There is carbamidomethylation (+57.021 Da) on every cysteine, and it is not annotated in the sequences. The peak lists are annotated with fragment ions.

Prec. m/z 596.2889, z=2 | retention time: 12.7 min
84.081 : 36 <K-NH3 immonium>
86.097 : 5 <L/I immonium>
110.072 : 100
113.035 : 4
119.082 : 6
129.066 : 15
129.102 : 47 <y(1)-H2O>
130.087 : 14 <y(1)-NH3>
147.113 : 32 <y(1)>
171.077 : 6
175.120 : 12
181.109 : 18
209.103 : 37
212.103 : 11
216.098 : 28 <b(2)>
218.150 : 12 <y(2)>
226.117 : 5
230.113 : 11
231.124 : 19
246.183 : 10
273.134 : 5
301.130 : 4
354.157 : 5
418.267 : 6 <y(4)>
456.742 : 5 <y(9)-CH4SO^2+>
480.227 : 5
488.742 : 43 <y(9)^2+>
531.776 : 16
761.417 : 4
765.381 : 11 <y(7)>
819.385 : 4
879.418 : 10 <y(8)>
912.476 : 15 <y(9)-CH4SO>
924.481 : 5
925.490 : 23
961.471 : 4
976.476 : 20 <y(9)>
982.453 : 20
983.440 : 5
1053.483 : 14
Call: TNPNAM(ox)ESIAK, probability 99%
Molecular formula: C48H82N14O19S | Calculated mass: 1190.5601 Da | Mass error: +2.6 ppm | Share of listed intensity explained: 44% | Cleavages seen: 6 of 10 | From protein: Phosphoenolpyruvate carboxykinase [GTP] (pckG, Q1DCV2) | Location: 320-330 | Protein's organism: Myxococcus xanthus | Order taken from the database: T1-N2, A5-E7, S8-I9

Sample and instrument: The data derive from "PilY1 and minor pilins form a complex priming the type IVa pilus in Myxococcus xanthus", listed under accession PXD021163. The specimen is from Myxococcus xanthus DK 1622. The enzyme used for digestion was trypsin. The instrument was Q Exactive.